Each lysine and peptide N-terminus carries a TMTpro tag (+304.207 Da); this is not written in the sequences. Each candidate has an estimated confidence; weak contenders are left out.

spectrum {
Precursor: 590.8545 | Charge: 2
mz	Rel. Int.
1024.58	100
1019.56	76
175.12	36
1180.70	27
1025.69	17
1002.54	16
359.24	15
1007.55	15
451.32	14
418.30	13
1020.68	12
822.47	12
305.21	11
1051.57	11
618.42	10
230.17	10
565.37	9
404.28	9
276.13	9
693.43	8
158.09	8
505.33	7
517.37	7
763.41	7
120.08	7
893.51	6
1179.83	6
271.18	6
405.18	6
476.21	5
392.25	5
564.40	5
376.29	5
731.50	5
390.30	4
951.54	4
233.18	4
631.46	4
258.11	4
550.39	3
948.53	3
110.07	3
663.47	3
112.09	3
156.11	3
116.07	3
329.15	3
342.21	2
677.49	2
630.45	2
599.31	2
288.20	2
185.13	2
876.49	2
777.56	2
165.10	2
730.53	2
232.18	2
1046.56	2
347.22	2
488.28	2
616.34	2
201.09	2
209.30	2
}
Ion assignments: 175.12 -> y1; 288.20 -> y2; 359.24 -> y3; 488.28 -> y4; 616.34 -> y5; 763.41 -> y6; 418.30 -> b1; 565.37 -> b2; 693.43 -> b3; 822.47 -> b4; 893.51 -> b5; 158.09 -> y1-NH3; 271.18 -> y2-NH3; 342.21 -> y3-NH3; 599.31 -> y5-NH3; 390.30 -> a1; 1180.70 -> precursor; 329.15 -> internal QEA; 405.18 -> internal FQE; 476.21 -> internal FQEA; 112.09 -> immonium R-NH3; 120.08 -> immonium F; 305.21 -> cleaved tag
Best candidate: IFQEALR
Certainty: 99%
Mods: only the fixed ones
Chemical formula: C48[13C]7H90N12[15N]2O14
Matched intensity: 33%
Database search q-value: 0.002
From protein: Haloacid dehalogenase-like hydrolase domain-containing protein 3 (HDHD3, Q9BSH5)
Residues: 172-178
Species: Homo sapiens

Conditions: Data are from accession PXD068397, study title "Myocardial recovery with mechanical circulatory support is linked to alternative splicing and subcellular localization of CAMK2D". The sample under study is from Homo sapiens. Digestion: trypsin. Instrument for these spectra: Q Exactive HF-X. These are deconvoluted peaks, so an ion of higher charge, the precursor included, can appear at its 1+ m/z.